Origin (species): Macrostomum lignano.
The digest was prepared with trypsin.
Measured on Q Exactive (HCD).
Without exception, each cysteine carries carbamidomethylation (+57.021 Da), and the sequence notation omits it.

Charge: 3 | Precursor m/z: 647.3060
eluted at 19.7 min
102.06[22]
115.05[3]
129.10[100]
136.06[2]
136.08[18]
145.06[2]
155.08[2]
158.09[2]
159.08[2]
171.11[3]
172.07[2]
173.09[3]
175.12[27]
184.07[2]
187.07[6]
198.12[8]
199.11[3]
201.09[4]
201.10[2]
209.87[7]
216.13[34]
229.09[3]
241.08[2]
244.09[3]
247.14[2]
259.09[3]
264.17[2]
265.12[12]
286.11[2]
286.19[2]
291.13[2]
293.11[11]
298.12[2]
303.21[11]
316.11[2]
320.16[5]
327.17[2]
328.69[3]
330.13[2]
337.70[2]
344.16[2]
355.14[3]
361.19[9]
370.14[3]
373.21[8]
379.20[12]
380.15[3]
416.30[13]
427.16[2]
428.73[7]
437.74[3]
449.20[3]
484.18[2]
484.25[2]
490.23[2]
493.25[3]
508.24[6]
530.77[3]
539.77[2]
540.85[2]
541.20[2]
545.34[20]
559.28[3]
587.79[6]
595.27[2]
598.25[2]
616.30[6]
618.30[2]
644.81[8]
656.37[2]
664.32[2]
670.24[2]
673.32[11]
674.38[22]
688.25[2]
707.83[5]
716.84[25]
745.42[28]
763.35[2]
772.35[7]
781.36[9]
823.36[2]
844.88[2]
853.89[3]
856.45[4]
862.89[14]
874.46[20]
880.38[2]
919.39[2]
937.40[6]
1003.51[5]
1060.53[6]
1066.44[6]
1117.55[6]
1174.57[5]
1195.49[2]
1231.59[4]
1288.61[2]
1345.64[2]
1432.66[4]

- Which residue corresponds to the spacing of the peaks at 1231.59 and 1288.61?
  A difference of 57.02 is observed; it matches glycine (G), residue mass 57.02.

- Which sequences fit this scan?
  {"SKYESGGGGGGEEAEEIKR": 0.99}

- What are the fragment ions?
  [(175.12, "y1"), (303.21, "y2"), (416.30, "y3"), (545.34, "y4"), (674.38, "y5"), (337.70, "y5++"), (745.42, "y6"), (373.21, "y6++"), (874.46, "y7"), (437.74, "y7++"), (1003.51, "y8"), (1060.53, "y9"), (530.77, "y9++"), (1117.55, "y10"), (559.28, "y10++"), (1174.57, "y11"), (587.79, "y11++"), (1231.59, "y12"), (616.30, "y12++"), (1288.61, "y13"), (644.81, "y13++"), (1345.64, "y14"), (673.32, "y14++"), (1432.66, "y15"), (716.84, "y15++"), (781.36, "y16++"), (862.89, "y17++"), (618.30, "y18+++"), (216.13, "b2"), (379.20, "b3"), (508.24, "b4"), (595.27, "b5"), (823.36, "b9"), (880.38, "b10"), (937.40, "b11"), (1066.44, "b12"), (1195.49, "b13"), (598.25, "b13++"), (158.09, "y1-NH3"), (286.19, "y2-NH3"), (264.17, "y4-H2O++"), (656.37, "y5-H2O"), (328.69, "y5-H2O++"), (856.45, "y7-H2O"), (428.73, "y7-H2O++"), (493.25, "y8-H2O++"), (664.32, "y14-H2O++"), (707.83, "y15-H2O++"), (772.35, "y16-H2O++"), (853.89, "y17-H2O++"), (198.12, "b2-H2O"), (199.11, "b2-NH3"), (361.19, "b3-H2O"), (490.23, "b4-H2O"), (919.39, "b11-H2O"), (115.05, "GG internal"), (145.06, "SG internal"), (159.08, "GE-CO internal"), (172.07, "GGG internal"), (173.09, "EA-CO internal"), (187.07, "GE internal"), (201.09, "EA internal"), (229.09, "GGGG internal"), (241.08, "EE-H2O internal"), (244.09, "GGE internal"), (259.09, "EE internal"), (265.12, "YE-CO internal"), (293.11, "YE internal"), (316.11, "GEE internal"), (330.13, "EEA internal"), (380.15, "YES internal"), (102.06, "E immonium"), (136.08, "Y immonium")]